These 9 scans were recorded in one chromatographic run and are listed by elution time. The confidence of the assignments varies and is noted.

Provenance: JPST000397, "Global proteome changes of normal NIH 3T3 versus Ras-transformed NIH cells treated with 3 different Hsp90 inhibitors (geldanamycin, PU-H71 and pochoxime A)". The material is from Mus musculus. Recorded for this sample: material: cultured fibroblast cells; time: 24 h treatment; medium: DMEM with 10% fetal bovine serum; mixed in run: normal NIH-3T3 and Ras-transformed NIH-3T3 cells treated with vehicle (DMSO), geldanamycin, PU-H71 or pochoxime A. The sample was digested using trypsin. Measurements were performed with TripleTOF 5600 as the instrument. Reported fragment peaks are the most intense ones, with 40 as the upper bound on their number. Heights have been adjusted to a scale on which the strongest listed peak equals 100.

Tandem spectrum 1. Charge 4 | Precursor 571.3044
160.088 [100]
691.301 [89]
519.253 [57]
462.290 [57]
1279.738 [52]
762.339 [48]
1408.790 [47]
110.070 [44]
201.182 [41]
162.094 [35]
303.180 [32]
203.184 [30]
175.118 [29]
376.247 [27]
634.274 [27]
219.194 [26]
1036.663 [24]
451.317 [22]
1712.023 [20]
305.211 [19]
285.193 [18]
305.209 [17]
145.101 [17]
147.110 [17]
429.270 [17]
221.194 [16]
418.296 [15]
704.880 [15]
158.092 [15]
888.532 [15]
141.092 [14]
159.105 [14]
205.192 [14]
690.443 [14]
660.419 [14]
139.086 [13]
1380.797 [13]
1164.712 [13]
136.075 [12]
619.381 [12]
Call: (itraq8)-AK(itraq8)DLQDELAGNSEQR, probability 0.99
Annotation:
ion	m/z
y(1)	175.118
y(2)	303.180
y(4)	519.253
b(1)	376.247
b(3)^2	462.290
b(4)	1036.663
b(5)	1164.712
b(6)	1279.738
b(7)	1408.790
y(1)-NH3	158.092
intact tag	305.211

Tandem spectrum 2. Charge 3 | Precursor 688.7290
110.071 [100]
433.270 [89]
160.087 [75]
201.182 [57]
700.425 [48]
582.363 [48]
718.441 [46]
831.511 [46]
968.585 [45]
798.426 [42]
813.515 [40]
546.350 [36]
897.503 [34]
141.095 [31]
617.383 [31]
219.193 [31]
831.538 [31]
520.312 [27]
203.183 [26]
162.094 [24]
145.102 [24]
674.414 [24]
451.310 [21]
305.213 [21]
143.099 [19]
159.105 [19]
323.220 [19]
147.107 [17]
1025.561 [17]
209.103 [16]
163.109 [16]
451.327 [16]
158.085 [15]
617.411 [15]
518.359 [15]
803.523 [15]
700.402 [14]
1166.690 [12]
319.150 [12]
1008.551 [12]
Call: (itraq8)-QIATLHAQVTDMK(itraq8), probability 0.99
Annotation:
ion	m/z
y(1)	451.310
y(2)	582.363
y(4)	798.426
y(5)	897.503
y(6)	1025.561
b(1)	433.270
b(2)	546.350
b(3)	617.383
b(4)	718.441
b(5)	831.511
b(6)	968.585
b(7)^2	520.312
y(6)-NH3	1008.551
b(4)-H2O	700.425
b(5)-H2O	813.515
a(2)	518.359
a(5)	803.523
int. HA	209.103
imm. H	110.071
intact tag	305.213

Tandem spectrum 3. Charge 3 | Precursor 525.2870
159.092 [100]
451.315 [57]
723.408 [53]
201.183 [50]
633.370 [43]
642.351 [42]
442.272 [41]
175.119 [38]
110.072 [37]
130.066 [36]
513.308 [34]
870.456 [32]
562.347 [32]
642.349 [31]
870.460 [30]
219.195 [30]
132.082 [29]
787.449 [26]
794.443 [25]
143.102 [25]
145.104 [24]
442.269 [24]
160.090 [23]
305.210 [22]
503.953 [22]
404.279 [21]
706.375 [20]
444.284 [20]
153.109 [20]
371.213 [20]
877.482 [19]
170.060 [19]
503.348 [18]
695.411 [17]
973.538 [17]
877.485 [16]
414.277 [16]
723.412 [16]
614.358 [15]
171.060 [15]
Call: (itraq8)-RFDAM(ox)PFTLR, probability 0.90
Annotation:
ion	m/z
y(1)	175.119
y(5)	633.370
b(3)	723.408
b(4)	794.443
y(7)-CH4SO	787.449
b(3)-NH3	706.375
b(5)-CH4SO	877.482
a(3)	695.411
p-CH4SO^3	503.953

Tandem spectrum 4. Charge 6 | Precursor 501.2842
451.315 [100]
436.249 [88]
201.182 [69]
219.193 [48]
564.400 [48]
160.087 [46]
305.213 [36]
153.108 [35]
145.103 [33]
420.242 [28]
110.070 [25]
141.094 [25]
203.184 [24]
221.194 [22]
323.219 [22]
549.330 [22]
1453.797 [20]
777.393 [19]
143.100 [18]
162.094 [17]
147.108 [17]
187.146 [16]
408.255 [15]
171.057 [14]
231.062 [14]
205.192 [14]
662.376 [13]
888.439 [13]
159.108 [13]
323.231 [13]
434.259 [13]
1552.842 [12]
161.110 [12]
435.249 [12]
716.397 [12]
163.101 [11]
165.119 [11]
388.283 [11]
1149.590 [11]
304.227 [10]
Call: (itraq8)-MIQDGK(itraq8)GDVTITNDGATILK(itraq8), probability 0.90
Annotation:
ion	m/z
y(1)	451.315
y(2)	564.400
b(1)	436.249
b(2)	549.330
b(8)	1453.797
b(9)	1552.842
a(1)	408.255
int. DGK(itraq8)G	662.376

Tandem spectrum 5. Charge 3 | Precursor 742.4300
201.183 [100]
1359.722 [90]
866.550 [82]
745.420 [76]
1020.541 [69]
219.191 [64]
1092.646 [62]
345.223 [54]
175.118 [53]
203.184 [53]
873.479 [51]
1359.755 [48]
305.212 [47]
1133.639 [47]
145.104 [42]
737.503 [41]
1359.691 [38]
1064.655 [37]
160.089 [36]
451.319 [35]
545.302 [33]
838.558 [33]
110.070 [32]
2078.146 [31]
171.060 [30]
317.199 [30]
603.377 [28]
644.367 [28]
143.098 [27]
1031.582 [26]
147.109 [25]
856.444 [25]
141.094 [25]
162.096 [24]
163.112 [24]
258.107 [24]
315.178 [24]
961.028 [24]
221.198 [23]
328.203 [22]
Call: (itraq8)-K(itraq8)EPELFQTVAEGLR, probability 0.99
Annotation:
ion	m/z
y(1)	175.118
y(3)	345.223
y(5)	545.302
y(6)	644.367
y(7)	745.420
y(8)	873.479
y(9)	1020.541
y(10)	1133.639
y(12)	1359.722
b(1)	737.503
b(2)	866.550
b(4)	1092.646
b(5)^2	603.377
y(8)-NH3	856.444
b(12)-NH3^2	961.028
a(2)	838.558
a(4)	1064.655
int. AEG	258.107
intact tag	305.212

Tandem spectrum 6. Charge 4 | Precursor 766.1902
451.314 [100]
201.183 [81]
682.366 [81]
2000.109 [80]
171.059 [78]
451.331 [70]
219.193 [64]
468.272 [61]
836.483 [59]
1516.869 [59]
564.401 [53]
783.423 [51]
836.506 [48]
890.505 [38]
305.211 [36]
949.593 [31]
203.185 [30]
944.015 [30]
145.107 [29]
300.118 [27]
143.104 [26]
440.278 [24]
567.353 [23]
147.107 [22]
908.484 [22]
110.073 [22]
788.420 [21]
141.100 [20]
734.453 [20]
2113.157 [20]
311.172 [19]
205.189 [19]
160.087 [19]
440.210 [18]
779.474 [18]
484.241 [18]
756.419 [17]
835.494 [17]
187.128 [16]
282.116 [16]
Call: (itraq8)-AGAASLDVIQEVEYVK(itraq8)EEAK(itraq8), probability 0.60 / (itraq8)-LPNLASPSAEGPPRPSPGTAPRRK(itraq8), probability 0.10 / something else, probability 0.30
More than one sequence is compatible with the scan.
Annotation (best match):
ion	m/z
y(1)	451.314
b(7)	890.505
intact tag	305.211

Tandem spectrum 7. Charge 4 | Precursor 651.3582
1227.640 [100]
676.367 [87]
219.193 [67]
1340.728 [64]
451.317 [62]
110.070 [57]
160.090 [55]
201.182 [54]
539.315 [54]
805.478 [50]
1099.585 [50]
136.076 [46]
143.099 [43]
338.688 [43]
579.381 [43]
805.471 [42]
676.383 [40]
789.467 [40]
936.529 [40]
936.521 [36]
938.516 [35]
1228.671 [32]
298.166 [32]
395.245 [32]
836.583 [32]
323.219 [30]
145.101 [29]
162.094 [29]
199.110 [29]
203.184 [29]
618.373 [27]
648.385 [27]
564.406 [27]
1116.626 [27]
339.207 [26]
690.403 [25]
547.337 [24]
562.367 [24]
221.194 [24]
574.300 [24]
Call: (itraq8)-SFHIFYQLIEGASPEQK(itraq8), probability 0.99
Annotation:
ion	m/z
y(1)	451.317
y(2)	579.381
y(4)	805.471
b(2)	539.315
b(3)	676.367
b(3)^2	338.688
b(5)	936.521
b(6)	1099.585
b(7)	1227.640
b(8)	1340.728
y(3)-H2O	690.403
imm. H	110.070
imm. Y	136.076

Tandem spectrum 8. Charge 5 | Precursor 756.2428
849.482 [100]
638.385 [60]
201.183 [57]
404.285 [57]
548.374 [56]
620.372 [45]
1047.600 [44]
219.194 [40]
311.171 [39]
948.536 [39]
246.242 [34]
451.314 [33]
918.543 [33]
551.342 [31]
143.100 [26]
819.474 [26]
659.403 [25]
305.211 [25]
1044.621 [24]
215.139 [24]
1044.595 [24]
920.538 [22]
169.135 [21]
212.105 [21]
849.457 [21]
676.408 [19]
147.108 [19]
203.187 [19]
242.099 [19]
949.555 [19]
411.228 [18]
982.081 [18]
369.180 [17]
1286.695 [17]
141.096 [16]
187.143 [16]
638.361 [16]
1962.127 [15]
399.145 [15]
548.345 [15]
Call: (itraq8)-VFSPNVVNLTLVDLPGMTK(itraq8)VPVGDQPK(itraq8), probability 0.90
Annotation:
ion	m/z
y(1)	451.314
y(2)	548.374
y(7)	1044.595
y(13)	1962.127
b(1)	404.285
b(2)	551.342
b(3)	638.385
b(5)	849.482
b(6)	948.536
b(7)	1047.600
y(3)-NH3	659.403
b(3)-H2O	620.372
int. LT-CO	187.143
int. LT	215.139
int. PNV	311.171
intact tag	305.211

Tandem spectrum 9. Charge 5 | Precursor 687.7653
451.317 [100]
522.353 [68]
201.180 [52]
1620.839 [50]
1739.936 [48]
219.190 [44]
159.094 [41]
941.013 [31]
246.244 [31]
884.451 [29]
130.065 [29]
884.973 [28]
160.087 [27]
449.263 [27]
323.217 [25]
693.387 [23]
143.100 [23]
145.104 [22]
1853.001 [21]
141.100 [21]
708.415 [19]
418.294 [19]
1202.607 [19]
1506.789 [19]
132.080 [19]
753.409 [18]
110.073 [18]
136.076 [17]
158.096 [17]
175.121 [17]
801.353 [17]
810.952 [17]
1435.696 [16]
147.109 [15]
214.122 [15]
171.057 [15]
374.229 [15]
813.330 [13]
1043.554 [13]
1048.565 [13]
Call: (itraq8)-SGPFGQLFRPDNFIFGQTGAGNNWAK(itraq8), probability 0.90
Annotation:
ion	m/z
y(1)	451.317
y(2)	522.353
b(2)	449.263
b(4)	693.387
b(11)	1506.789
b(12)	1620.839
b(13)^2	884.451
b(14)^2	941.013
imm. W	159.094